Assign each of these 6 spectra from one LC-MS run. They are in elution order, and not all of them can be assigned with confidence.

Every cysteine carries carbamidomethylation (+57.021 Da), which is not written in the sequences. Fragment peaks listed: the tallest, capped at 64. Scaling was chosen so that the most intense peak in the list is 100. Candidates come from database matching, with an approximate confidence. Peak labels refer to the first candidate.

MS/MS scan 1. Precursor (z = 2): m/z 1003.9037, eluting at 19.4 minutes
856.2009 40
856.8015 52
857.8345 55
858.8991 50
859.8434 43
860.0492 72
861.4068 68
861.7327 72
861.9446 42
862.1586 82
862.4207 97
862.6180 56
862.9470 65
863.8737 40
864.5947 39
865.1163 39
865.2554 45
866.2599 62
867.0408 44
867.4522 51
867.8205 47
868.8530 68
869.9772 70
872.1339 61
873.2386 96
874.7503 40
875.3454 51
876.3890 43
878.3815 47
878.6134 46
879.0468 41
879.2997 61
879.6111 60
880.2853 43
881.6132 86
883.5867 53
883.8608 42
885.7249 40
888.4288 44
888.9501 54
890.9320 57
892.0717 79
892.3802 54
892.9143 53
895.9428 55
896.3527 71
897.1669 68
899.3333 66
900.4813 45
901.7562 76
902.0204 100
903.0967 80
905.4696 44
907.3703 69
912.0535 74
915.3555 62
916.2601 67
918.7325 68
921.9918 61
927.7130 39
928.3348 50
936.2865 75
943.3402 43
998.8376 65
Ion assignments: nothing assigned
Sequences that fit: not identified

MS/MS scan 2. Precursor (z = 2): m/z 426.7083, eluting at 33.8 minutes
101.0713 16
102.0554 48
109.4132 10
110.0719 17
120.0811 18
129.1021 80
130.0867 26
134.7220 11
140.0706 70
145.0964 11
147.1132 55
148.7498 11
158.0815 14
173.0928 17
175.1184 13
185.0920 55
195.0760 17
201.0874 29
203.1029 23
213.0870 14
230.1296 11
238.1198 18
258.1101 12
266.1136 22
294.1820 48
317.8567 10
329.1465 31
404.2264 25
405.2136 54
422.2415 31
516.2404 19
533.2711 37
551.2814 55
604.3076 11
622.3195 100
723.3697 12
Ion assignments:
- 147.1132: y1+
- 294.1820: y2+
- 422.2415: y3+
- 551.2814: y4+
- 622.3195: y5+
- 723.3697: y6+
- 129.1021: y1-H2O+
- 130.0867: y1-NH3+
- 405.2136: y3-NH3+
- 533.2711: y4-H2O+
- 604.3076: y5-H2O+
- 213.0870: b2-H2O+
- 102.0554: a1+
- 203.1029: a2+
- 145.0964: internal TA-CO
- 173.0928: internal TA
- 201.0874: internal AE
- 258.1101: internal EQ
- 329.1465: internal AEQ
- 101.0713: immonium Q
- 120.0811: immonium F
Sequences that fit:
* ETAEQFK (98%)
Order taken from the database: none

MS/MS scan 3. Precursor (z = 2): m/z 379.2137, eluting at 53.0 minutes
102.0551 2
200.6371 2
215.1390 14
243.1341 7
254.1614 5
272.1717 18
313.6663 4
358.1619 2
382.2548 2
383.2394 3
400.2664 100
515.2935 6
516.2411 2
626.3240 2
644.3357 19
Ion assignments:
- 515.2935: y5+
- 644.3357: y6+
- 243.1341: b2+
- 626.3240: y6-H2O+
- 313.6663: y6-H2O++
- 215.1390: a2+
- 102.0551: immonium E
Sequences that fit:
* IEPGSVR (50%)

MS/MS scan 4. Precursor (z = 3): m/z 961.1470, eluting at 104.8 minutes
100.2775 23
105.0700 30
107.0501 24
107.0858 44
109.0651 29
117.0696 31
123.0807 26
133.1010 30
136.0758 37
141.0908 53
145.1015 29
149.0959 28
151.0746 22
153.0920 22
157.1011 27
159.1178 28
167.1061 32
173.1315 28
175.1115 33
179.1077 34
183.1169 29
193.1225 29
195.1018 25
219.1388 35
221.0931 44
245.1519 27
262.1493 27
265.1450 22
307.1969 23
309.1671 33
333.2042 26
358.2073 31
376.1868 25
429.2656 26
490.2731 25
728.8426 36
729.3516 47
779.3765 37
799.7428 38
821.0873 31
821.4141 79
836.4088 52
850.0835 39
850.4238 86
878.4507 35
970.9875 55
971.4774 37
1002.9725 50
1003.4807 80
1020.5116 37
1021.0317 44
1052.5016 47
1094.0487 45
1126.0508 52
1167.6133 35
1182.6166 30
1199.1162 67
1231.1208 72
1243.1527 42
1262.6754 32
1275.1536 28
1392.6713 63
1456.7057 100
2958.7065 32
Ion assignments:
- 262.1493: y2+
- 779.3765: y6+
- 878.4507: y7+
- 1456.7057: y12+
- 728.8426: y12++
- 836.4088: y14++
- 1002.9725: y17++
- 1052.5016: y18++
- 1126.0508: y19++
- 1231.1208: y21++
- 221.0931: b2+
- 970.9875: y17-CH4SO++
- 1020.5116: y18-CH4SO++
- 1094.0487: y19-CH4SO++
- 1199.1162: y21-CH4SO++
- 136.0758: immonium Y
- 1003.4807: y17++ isotope
Sequences that fit:
* YGISPLFVSM[+15.9949]VSKPSEQHVQIM[+15.9949]ESR (90%)
Order taken from the database: Y1-G2, I3-S4, P5-L6, S9-V11, S12-K13, P14-H18, Q20-E23, S24-R25

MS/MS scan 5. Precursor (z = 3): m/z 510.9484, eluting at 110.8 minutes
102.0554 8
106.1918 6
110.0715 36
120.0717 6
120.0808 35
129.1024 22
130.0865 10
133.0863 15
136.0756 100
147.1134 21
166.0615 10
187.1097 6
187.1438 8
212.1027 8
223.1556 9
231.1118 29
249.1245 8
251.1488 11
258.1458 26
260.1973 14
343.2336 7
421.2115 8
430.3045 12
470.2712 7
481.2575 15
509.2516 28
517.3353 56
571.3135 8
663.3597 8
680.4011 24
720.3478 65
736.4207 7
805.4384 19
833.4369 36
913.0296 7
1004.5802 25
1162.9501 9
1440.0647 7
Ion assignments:
- 147.1134: y1+
- 260.1973: y2+
- 187.1438: y3++
- 430.3045: y4+
- 517.3353: y5+
- 680.4011: y6+
- 1004.5802: y9+
- 129.1024: y1-H2O+
- 130.0865: y1-NH3+
- 509.2516: b4-H2O+
- 720.3478: b6-H2O+
- 833.4369: b7-H2O+
- 102.0554: a1+
- 249.1245: a2+
- 212.1027: internal PN
- 223.1556: internal IH-CO
- 251.1488: internal IH
- 258.1458: internal SGL
- 421.2115: internal LYSG
- 110.0715: immonium H
- 120.0808: immonium F
- 136.0756: immonium Y
Sequences that fit:
* EFIHPNLYSGLIK (99%)
Order taken from the database: E1-H4, P5-L7

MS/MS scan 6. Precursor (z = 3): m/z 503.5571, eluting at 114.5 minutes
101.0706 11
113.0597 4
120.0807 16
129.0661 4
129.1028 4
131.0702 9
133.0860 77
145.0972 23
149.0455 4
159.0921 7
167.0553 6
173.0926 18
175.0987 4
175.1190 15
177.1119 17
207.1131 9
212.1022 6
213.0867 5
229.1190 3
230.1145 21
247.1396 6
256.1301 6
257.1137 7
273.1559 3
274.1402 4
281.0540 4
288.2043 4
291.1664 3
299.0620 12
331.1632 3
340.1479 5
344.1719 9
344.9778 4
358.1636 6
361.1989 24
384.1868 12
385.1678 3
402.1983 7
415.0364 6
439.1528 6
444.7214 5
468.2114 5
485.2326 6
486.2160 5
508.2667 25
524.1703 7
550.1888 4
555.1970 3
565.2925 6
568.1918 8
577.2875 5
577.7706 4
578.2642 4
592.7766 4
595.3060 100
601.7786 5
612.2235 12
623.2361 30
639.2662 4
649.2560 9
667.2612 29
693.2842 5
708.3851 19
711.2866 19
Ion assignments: nothing assigned
Sequences that fit: unidentified

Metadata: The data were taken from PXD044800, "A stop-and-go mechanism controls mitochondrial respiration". The biological material was derived from Saccharomyces cerevisiae. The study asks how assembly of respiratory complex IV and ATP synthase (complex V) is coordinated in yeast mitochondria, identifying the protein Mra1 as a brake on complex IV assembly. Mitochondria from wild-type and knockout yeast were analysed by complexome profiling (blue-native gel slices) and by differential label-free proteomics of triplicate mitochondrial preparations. The sample: material: mitochondria. Proteolytic enzyme: trypsin. Measurements were performed with Orbitrap Exploris 480 as the instrument.